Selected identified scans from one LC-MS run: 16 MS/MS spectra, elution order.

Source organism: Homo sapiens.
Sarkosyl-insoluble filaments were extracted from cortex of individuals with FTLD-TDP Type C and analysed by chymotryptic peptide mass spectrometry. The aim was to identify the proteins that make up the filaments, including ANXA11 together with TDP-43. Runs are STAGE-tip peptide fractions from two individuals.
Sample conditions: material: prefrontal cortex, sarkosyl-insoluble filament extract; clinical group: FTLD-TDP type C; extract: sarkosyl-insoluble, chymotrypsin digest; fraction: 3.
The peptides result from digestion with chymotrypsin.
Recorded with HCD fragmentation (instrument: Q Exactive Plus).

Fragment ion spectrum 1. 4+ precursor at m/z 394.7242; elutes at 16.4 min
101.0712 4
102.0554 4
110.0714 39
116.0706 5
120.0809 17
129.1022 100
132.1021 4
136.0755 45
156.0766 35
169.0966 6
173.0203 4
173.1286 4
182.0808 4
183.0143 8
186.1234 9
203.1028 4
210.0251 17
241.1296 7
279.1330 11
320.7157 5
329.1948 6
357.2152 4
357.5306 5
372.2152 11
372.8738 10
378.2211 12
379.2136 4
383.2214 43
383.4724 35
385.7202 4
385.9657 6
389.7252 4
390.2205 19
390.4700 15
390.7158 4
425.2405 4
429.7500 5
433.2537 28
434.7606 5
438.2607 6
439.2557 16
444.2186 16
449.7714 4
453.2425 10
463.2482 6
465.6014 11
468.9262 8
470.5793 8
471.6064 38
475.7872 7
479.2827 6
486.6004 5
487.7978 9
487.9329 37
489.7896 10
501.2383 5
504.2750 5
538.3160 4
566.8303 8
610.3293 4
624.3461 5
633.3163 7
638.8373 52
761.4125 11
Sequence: TRADGTVGRRVKPY (confidence 99%)
Marked peaks: 136.08 [immonium Y], 182.08 [y1], 241.13 [b2-NH3], 279.13 [y2], 329.19 [b3], 357.53 [b10+++], 378.22 [y10+++], 390.22 [precursor-H2O++++], 390.47 [precursor-NH3++++], 429.75 [y7-NH3++], 433.25 [b12+++], 438.26 [y7++], 444.22 [b4], 465.60 [b13+++], 479.28 [y8-NH3++], 487.80 [y8++], 501.24 [b5], 538.32 [y9++], 566.83 [y10++], 624.35 [y11++]

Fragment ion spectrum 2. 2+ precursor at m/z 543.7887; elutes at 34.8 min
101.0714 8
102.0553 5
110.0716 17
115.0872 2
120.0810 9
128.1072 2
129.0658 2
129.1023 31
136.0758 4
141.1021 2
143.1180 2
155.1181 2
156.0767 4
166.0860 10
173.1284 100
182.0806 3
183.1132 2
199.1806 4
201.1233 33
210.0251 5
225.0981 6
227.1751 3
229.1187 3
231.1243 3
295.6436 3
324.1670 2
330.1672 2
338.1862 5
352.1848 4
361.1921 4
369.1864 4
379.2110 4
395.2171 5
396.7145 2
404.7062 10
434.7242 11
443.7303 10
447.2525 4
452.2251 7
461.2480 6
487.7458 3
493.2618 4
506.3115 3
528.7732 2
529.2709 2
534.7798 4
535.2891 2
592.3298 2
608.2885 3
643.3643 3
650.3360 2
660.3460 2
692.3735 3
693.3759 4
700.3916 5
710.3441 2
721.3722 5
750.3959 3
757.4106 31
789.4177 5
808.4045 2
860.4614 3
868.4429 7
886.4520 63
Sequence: TVEGGHRAIF (confidence 99%)
Marked peaks: 102.06 [immonium E], 110.07 [immonium H], 120.08 [immonium F], 166.09 [y1], 173.13 [a2], 183.11 [b2-H2O], 201.12 [b2], 229.12 [int. VE], 330.17 [b3], 369.19 [b7++], 379.21 [y7++], 404.71 [b8++], 434.72 [y8-H2O++], 443.73 [y8++], 461.25 [b9++], 493.26 [y9++], 506.31 [y4], 534.78 [precursor-H2O++], 643.36 [y5], 700.39 [y6], 757.41 [y7], 808.40 [b8], 868.44 [y8-H2O], 886.45 [y8]

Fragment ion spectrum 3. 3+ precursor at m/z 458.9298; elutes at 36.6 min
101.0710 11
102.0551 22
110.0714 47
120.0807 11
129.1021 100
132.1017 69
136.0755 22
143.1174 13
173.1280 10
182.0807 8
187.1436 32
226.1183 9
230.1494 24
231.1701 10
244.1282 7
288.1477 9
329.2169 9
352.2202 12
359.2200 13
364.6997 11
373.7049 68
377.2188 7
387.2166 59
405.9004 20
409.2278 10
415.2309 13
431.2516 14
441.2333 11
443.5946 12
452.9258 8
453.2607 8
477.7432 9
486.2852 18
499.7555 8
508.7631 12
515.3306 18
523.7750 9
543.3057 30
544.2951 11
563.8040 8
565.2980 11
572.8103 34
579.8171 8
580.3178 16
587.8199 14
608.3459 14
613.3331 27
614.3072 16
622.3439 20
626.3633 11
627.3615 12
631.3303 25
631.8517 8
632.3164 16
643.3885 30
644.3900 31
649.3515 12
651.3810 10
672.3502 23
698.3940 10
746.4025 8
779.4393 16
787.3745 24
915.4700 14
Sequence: RMVVGEDKTKVL (confidence 99%)
Marked peaks: 102.06 [immonium E], 132.10 [y1], 231.17 [y2], 288.15 [b2], 329.22 [int. TKV], 352.22 [y6++], 359.22 [a3], 387.22 [b3], 452.93 [precursor-H2O+++], 453.26 [precursor-H2O+++ isotope], 486.29 [b4], 499.76 [b9-H2O++], 508.76 [b9++], 543.31 [b5], 563.80 [b10-H2O++], 572.81 [b10++], 613.33 [b11-H2O++], 622.34 [b11++], 672.35 [b6], 787.37 [b7], 915.47 [b8]

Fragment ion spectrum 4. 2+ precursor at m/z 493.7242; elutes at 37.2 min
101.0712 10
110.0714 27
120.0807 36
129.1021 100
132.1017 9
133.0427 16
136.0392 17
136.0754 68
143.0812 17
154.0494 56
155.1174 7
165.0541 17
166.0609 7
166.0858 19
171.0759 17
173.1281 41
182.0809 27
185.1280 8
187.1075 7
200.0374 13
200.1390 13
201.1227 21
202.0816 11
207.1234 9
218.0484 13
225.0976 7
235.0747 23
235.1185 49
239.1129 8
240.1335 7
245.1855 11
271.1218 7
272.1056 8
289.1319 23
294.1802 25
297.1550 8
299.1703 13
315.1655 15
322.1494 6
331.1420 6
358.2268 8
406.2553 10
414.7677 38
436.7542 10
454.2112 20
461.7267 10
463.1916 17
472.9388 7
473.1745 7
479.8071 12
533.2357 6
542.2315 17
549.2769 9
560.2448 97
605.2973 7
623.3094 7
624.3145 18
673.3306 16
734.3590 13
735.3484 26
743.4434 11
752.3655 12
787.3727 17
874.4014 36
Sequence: SM(+15.99)QGLC(+57.02)KF (confidence 90%)
Marked peaks: 101.07 [immonium Q], 120.08 [immonium F], 133.04 [immonium C(cam)], 166.09 [y1], 171.08 [b2-CH4SO], 235.07 [b2], 294.18 [y2], 454.21 [y3], 461.73 [precursor-CH4SO++], 533.24 [b5], 624.31 [y5], 735.35 [y6-NH3], 752.37 [y6]

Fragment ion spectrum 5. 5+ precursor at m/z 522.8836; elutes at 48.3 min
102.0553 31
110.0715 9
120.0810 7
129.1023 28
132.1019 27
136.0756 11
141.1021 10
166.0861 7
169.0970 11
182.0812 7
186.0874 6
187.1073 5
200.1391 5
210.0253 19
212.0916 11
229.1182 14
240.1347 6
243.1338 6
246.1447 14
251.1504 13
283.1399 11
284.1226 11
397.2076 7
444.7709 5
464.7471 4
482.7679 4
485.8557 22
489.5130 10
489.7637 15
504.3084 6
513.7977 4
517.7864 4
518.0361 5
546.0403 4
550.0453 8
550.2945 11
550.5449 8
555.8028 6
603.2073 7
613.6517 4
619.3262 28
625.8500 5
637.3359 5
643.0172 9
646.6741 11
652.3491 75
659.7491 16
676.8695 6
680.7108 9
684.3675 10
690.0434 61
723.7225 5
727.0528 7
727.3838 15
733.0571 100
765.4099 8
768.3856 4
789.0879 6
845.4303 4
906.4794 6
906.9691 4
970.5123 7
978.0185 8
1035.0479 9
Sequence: KEKSEKDLEQRRAAGEVLEPANL (confidence 90%)
Marked peaks: 102.06 [immonium E], 132.10 [y1], 141.10 [int. PA-CO], 169.10 [int. PA], 186.09 [int. AN], 229.12 [y2-NH3], 240.13 [b2-H2O], 243.13 [int. LE], 246.14 [y2], 283.14 [int. PAN], 397.21 [y4-NH3], 619.33 [b16+++], 652.35 [b17+++], 690.04 [b18+++], 733.06 [b19+++], 765.41 [b20+++], 789.09 [b21+++], 845.43 [b7], 978.02 [b17++]

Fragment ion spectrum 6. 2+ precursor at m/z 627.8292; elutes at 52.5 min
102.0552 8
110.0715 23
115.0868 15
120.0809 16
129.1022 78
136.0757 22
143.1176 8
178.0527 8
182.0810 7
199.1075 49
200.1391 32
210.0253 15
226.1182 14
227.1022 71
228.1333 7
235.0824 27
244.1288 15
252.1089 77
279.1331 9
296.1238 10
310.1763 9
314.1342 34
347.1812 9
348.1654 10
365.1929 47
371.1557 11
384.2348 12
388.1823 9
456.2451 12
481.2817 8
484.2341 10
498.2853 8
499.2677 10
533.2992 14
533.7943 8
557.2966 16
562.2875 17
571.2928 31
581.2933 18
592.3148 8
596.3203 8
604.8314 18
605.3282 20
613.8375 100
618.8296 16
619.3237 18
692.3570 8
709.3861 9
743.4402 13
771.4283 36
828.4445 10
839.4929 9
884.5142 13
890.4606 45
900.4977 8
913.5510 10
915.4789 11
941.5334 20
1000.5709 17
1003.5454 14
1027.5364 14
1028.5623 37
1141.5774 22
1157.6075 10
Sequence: NHLPTGPLDKY (confidence 99%)
Marked peaks: 110.07 [immonium H], 136.08 [immonium Y], 182.08 [y1], 235.08 [b2-NH3], 252.11 [b2], 310.18 [y2], 347.18 [b3-H2O], 348.17 [b3-NH3], 365.19 [b3], 562.29 [y10-NH3++], 581.29 [int. PTGPLD], 692.36 [y6], 890.46 [y8], 1003.55 [y9]

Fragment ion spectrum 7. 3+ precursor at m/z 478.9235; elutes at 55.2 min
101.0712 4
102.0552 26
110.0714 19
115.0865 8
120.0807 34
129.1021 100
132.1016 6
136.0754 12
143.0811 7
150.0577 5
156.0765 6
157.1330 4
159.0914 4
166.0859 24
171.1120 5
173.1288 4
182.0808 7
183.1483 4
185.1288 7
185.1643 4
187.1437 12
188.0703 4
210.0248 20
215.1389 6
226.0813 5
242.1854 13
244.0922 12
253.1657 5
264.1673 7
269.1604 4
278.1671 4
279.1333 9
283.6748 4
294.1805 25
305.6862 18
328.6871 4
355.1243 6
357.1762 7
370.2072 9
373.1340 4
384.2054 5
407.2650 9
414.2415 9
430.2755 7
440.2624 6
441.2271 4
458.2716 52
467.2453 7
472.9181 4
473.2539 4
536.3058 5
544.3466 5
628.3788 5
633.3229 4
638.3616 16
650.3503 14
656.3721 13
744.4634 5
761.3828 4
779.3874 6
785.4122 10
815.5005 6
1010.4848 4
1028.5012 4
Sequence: IRSTPTENELKF (confidence 99%)
Marked peaks: 102.06 [immonium E], 120.08 [immonium F], 166.09 [y1], 253.17 [b2-NH3], 269.16 [b5-H2O++], 278.17 [b5++], 294.18 [y2], 328.69 [b6++], 355.12 [int. ENE-H2O], 357.18 [int. NEL], 373.13 [int. ENE], 384.21 [b7-H2O++], 407.27 [y3], 430.28 [a4], 440.26 [b4-H2O], 441.23 [b8-H2O++], 458.27 [b4], 472.92 [precursor-H2O+++], 473.25 [precursor-H2O+++ isotope], 536.31 [y4], 628.38 [a6], 633.32 [y5-NH3], 638.36 [b6-H2O], 650.35 [y5], 656.37 [b6], 761.38 [y6-H2O], 779.39 [y6], 785.41 [b7], 1010.48 [b9-H2O], 1028.50 [b9]

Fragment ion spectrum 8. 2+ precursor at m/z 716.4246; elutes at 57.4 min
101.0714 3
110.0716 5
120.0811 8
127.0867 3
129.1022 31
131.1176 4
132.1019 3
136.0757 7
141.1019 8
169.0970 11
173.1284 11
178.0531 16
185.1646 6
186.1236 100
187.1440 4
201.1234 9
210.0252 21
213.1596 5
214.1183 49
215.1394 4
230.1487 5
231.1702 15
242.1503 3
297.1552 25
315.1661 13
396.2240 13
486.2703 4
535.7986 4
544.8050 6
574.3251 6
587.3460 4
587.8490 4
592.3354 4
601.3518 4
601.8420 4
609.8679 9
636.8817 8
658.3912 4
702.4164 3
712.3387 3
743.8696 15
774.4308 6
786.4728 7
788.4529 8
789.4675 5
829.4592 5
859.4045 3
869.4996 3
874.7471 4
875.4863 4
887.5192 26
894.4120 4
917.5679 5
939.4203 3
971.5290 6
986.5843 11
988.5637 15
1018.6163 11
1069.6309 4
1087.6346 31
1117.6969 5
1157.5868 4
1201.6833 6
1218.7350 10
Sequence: NVTVTKTDKTLVL (confidence 99%)
Marked peaks: 132.10 [y1], 173.13 [int. VT-CO], 186.12 [a2], 187.14 [int. TL-CO], 201.12 [int. VT], 213.16 [y2-H2O], 214.12 [b2], 215.14 [int. TL], 230.15 [int. TK], 231.17 [y2], 297.16 [b3-H2O], 315.17 [b3], 396.22 [b4-H2O], 535.80 [b10-H2O++], 544.81 [b10++], 592.34 [b11-H2O++], 601.35 [b11++], 609.87 [y11++], 789.47 [y7], 917.57 [y8], 1018.62 [y9], 1117.70 [y10], 1201.68 [b11], 1218.74 [y11]

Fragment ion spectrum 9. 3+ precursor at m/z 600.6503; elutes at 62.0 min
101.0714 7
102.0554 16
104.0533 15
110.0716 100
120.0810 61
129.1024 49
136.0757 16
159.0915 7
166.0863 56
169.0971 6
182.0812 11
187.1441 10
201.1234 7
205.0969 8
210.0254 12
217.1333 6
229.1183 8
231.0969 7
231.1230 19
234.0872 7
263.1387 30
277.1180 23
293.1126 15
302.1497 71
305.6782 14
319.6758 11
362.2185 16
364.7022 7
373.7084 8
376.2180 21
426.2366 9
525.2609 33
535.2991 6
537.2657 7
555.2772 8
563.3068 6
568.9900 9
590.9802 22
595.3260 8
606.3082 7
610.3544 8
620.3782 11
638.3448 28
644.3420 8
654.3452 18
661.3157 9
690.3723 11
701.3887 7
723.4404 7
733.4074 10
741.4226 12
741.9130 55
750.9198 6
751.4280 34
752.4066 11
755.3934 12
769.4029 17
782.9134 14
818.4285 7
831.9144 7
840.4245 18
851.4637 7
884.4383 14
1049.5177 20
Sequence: MKQHILPAEKEVTEF (confidence 90%)
Marked peaks: 101.07 [immonium Q], 102.06 [immonium E], 104.05 [immonium M], 110.07 [immonium H], 120.08 [immonium F], 166.09 [y1], 169.10 [int. PA], 201.12 [int. VT], 229.12 [int. EV], 231.10 [int. TE], 277.12 [y2-H2O], 319.68 [b5++], 376.22 [b6++], 426.24 [int. PAEK], 525.26 [b4], 555.28 [int. PAEKE], 610.35 [a5], 638.34 [b5], 644.34 [b11-H2O++], 654.35 [int. PAEKEV], 751.43 [b6], 1049.52 [y9]

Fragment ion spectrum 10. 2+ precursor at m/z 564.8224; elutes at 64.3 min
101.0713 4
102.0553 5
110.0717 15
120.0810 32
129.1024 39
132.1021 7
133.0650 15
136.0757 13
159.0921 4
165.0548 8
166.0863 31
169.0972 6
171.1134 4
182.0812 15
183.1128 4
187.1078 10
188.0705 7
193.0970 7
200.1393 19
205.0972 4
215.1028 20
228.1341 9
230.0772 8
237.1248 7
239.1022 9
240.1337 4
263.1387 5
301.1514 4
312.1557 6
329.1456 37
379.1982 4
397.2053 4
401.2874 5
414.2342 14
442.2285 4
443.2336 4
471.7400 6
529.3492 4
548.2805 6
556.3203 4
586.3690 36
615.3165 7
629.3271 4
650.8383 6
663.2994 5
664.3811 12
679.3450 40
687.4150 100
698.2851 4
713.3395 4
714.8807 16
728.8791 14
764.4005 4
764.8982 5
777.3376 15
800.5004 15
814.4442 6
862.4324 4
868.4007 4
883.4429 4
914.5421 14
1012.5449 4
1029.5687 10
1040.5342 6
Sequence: VDNITGQRLL (confidence 99%)
Marked peaks: 101.07 [immonium Q], 132.10 [y1], 187.11 [a2], 215.10 [b2], 301.15 [a3], 329.15 [b3], 401.29 [y3], 414.23 [a4], 442.23 [b4], 443.23 [int. TGQR], 529.35 [y4], 586.37 [y5], 687.42 [y6], 800.50 [y7], 914.54 [y8], 1012.54 [y9-NH3], 1029.57 [y9]

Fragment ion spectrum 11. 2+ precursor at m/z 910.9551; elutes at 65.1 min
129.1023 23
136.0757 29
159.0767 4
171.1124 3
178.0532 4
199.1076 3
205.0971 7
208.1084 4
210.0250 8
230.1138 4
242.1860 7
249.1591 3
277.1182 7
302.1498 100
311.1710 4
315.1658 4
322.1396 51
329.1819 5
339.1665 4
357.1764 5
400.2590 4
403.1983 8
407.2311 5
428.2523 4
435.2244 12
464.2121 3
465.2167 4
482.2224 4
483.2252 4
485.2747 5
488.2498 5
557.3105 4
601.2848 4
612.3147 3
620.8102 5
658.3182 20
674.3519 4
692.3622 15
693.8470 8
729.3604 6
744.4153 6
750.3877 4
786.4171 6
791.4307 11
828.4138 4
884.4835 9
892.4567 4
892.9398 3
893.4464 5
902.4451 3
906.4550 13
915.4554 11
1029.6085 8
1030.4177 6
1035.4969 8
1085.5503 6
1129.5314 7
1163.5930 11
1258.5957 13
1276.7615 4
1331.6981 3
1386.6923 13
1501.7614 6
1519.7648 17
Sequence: SAYIKEVDEKPASTPW (confidence 99%)
Marked peaks: 136.08 [immonium Y], 159.08 [b2], 171.11 [int. TP-CO], 199.11 [int. TP], 205.10 [y1], 242.19 [int. IK], 302.15 [y2], 322.14 [b3], 357.18 [int. PAST], 403.20 [y3], 407.23 [a4], 435.22 [b4], 658.32 [y6], 674.35 [b6-H2O], 692.36 [b6], 693.85 [y12++], 750.39 [y13++], 786.42 [y7], 791.43 [b7], 902.45 [precursor-NH3++], 906.46 [b8], 915.46 [y8], 1035.50 [b9], 1163.59 [b10], 1258.60 [y11], 1331.70 [b12], 1386.69 [y12], 1501.76 [b14-H2O], 1519.76 [b14]

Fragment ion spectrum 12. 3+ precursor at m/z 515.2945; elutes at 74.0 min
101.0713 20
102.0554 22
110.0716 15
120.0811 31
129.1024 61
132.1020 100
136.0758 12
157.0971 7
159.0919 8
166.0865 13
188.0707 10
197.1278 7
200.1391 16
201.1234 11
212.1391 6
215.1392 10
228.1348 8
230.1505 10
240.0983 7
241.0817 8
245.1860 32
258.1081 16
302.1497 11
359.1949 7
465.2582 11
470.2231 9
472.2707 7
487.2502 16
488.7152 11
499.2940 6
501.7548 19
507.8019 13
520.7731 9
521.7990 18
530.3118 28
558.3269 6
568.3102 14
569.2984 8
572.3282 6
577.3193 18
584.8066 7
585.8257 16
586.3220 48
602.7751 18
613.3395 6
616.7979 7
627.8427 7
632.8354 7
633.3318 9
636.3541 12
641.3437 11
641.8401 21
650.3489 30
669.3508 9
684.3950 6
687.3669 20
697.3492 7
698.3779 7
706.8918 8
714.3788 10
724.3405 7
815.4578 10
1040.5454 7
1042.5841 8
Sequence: KTEQVTKNIQELL (confidence 99%)
Marked peaks: 101.07 [immonium Q], 102.06 [immonium E], 132.10 [y1], 200.14 [int. QV-CO], 201.12 [int. VT], 212.14 [b2-H2O], 228.13 [int. QV], 230.15 [b2], 240.10 [int. EQ-H2O], 245.19 [y2], 258.11 [int. EQ], 359.19 [b3], 465.26 [b8++], 470.22 [b4-NH3], 487.25 [b4], 521.80 [b9++], 558.33 [a5], 568.31 [b5-H2O], 569.30 [b5-NH3], 577.32 [b10-NH3++], 585.83 [b10++], 586.32 [b5], 641.34 [b11-H2O++], 641.84 [b11-NH3++], 650.35 [b11++], 669.35 [b6-H2O], 687.37 [b6], 698.38 [b12-NH3++], 706.89 [b12++], 815.46 [b7], 1042.58 [b9]

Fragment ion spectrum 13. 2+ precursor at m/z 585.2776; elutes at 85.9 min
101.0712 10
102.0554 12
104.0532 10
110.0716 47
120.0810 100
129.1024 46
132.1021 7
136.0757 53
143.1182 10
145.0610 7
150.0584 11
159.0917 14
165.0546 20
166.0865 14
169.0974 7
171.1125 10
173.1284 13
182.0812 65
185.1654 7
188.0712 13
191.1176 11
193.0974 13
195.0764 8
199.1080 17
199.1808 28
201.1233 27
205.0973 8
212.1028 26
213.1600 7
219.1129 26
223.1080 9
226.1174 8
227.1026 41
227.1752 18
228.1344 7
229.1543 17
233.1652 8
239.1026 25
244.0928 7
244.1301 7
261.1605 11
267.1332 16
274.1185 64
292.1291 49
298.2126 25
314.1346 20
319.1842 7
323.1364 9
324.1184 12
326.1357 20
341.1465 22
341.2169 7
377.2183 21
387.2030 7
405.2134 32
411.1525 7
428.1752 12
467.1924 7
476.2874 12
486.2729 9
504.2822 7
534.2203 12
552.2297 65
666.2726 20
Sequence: GSFLVNPESGY (confidence 99%)
Marked peaks: 102.06 [immonium E], 120.08 [immonium F], 136.08 [immonium Y], 145.06 [b2], 182.08 [y1], 185.17 [int. LV-CO], 199.11 [int. PE-CO], 212.10 [int. NP], 213.16 [int. LV], 227.10 [int. PE], 233.17 [int. FL-CO], 239.10 [y2], 261.16 [int. FL], 274.12 [b3-H2O], 292.13 [b3], 314.13 [int. PES], 323.14 [int. NPE-H2O], 326.14 [y3], 341.15 [int. NPE], 377.22 [a4], 387.20 [b4-H2O], 405.21 [b4], 428.18 [int. NPES], 476.29 [a5], 486.27 [b5-H2O], 504.28 [b5], 534.22 [y5-H2O], 552.23 [y5], 666.27 [y6]

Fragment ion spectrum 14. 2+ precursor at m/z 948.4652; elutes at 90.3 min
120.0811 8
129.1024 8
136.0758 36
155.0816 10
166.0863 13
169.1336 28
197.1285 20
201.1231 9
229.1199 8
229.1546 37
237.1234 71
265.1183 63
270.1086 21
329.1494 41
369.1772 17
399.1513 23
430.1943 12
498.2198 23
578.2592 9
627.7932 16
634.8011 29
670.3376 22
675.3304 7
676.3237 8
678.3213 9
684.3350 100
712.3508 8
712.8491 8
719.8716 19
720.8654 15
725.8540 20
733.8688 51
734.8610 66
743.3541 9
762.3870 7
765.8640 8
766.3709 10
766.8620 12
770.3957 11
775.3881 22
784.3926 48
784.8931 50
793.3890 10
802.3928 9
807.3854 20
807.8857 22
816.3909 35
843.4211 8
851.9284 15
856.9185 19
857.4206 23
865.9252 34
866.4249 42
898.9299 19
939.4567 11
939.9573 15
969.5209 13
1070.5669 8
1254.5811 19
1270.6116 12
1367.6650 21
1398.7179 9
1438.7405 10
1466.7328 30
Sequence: VPGDEPREKMDLVTYF (confidence 99%)
Marked peaks: 120.08 [immonium F], 136.08 [immonium Y], 155.08 [int. PG], 166.09 [y1], 169.13 [a2], 197.13 [b2], 201.12 [int. VT], 229.12 [int. DL], 237.12 [int. TY-CO], 265.12 [int. TY], 270.11 [int. PGD], 329.15 [y2], 369.18 [b4], 399.15 [int. PGDE], 430.19 [y3], 498.22 [b5], 627.79 [b11++], 675.33 [b12-H2O++], 684.34 [b12++], 733.87 [b13++], 775.39 [b14-H2O++], 784.39 [b14++], 784.89 [b14++ isotope], 856.92 [b15-H2O++], 857.42 [b15-H2O++ isotope], 865.93 [b15++], 866.42 [b15++ isotope], 898.93 [y15++], 939.46 [precursor-H2O++], 939.96 [precursor-NH3++], 1254.58 [b11], 1367.67 [b12], 1398.72 [y11], 1438.74 [a13], 1466.73 [b13]

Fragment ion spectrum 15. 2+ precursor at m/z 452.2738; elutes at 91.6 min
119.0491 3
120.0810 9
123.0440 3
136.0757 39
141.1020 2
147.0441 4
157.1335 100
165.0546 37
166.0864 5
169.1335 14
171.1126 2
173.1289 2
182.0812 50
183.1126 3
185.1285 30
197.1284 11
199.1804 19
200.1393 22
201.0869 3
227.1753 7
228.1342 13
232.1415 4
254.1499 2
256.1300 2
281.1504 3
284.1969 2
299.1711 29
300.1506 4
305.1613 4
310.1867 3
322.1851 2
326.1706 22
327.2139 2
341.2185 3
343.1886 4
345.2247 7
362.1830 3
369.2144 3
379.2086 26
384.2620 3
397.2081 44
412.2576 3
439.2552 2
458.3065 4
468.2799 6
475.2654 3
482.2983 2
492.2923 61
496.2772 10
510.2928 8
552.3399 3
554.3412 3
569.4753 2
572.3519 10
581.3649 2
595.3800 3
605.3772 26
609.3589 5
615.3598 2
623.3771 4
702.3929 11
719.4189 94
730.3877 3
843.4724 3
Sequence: AINILGRF (confidence 99%)
Marked peaks: 120.08 [immonium F], 157.13 [a2], 166.09 [y1], 171.11 [int. LG], 185.13 [b2], 199.18 [int. IL-CO], 200.14 [int. IN-CO], 227.18 [int. IL], 228.13 [int. IN], 284.20 [int. ILG], 299.17 [b3], 305.16 [y2-NH3], 322.19 [y2], 327.21 [int. LGR], 341.22 [int. INI], 362.18 [y3-NH3], 379.21 [y3], 384.26 [a4], 412.26 [b4], 475.27 [y4-NH3], 492.29 [y4], 605.38 [y5], 702.39 [y6-NH3], 719.42 [y6]

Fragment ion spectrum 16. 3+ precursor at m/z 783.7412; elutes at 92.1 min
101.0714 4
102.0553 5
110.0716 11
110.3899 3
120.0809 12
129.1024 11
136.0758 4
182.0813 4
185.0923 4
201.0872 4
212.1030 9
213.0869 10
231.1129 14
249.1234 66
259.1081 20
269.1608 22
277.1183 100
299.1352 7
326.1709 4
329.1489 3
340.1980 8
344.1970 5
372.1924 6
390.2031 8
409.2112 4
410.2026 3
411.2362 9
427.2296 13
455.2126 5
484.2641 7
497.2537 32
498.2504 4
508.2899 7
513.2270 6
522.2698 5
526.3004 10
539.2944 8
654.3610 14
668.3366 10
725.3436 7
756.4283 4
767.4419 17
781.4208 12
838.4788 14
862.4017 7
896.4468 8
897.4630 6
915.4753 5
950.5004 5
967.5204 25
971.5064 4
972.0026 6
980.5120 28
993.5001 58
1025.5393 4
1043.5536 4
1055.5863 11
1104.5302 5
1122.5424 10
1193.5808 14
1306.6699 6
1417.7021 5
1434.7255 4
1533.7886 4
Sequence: EFIPNSKVQLAEPDLEQAAHL (confidence 99%)
Marked peaks: 101.07 [immonium Q], 102.06 [a1], 110.07 [immonium H], 120.08 [immonium F], 185.09 [int. PD-CO], 201.09 [int. AE], 212.10 [int. PN], 213.09 [int. PD], 249.12 [a2], 259.11 [b2-H2O], 269.16 [y2], 277.12 [b2], 299.14 [int. PNS], 326.17 [int. PDL], 340.20 [y3], 372.19 [b3-H2O], 390.20 [b3], 411.24 [y4], 427.23 [int. PNSK], 455.21 [int. EPDL], 497.25 [y9++], 526.30 [int. PNSKV], 539.29 [y5], 654.36 [int. PNSKVQ], 668.34 [y6], 781.42 [y7], 896.45 [y8], 971.51 [y18-H2O++], 972.00 [y18-NH3++], 980.51 [y18++], 993.50 [y9], 1025.54 [b9-H2O], 1043.55 [b9], 1104.53 [y10-H2O], 1122.54 [y10], 1193.58 [y11], 1306.67 [y12], 1417.70 [y13-NH3], 1434.73 [y13], 1533.79 [y14]